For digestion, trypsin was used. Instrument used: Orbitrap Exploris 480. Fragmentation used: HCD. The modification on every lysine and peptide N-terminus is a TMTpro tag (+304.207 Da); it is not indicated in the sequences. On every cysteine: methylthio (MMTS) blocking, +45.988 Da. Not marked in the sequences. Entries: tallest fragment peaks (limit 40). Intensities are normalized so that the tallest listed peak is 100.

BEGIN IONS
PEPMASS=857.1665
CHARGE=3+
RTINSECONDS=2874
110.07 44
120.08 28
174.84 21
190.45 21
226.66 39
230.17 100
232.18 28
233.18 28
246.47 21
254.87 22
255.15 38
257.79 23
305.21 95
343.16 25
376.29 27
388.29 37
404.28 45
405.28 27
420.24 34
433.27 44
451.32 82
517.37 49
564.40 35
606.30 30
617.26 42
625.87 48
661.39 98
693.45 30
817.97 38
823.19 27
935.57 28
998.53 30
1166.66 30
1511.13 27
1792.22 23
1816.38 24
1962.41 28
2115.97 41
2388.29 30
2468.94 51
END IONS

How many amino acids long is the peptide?
Its length is 14 residues.

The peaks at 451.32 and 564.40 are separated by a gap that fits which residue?
A gap of 113.08 fits leucine or isoleucine (L/I), residue mass 113.08.

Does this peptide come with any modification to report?
No, none.

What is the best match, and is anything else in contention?
QKQQEAALELEELK (prob. 0.99)

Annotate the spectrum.
tag ion 305.21 | a1 405.28 | b1 433.27 | y1 451.32 | y2 564.40 | b5^2 625.87 | b6^2 661.39 | y3 693.45 | b9^2 817.97 | y5 935.57